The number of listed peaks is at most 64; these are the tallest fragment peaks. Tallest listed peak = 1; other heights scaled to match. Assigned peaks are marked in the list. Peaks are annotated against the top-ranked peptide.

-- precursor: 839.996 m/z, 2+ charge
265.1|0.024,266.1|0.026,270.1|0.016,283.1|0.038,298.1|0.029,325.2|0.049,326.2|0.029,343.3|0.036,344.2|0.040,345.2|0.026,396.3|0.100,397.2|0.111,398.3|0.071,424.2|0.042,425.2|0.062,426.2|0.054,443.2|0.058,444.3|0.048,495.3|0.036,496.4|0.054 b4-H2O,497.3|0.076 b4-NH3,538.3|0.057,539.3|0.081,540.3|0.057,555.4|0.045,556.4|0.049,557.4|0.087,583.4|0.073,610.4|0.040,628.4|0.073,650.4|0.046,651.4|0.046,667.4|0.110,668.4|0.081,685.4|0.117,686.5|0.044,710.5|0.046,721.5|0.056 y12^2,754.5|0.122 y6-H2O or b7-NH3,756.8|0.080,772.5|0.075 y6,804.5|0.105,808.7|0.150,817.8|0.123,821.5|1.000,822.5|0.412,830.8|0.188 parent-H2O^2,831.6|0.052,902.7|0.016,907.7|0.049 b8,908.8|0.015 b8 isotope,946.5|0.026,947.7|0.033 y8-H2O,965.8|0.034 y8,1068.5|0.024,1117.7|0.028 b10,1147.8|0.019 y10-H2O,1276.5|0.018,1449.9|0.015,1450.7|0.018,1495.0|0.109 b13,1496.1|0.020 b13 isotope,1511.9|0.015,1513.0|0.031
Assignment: K[+8.0142]TFESIGK[+8.0142]PLPNR[+10.0083]R[+10.0083] - high
Bond coverage: 5 of 13; Precursor neutral mass: 1677.977 Da

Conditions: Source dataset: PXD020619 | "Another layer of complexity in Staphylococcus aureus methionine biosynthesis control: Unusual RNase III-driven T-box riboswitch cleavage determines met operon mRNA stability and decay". The sample was obtained from Staphylococcus aureus subsp. aureus str. Newman. Sample conditions: strain: Newman; material: cells; medium: chemically defined medium without methionine; treatment: methionine addition after methionine deprivation; dose: 10 mM methionine. Digestion was done with trypsin. Expect fragment mass errors of up to 0.5 m/z.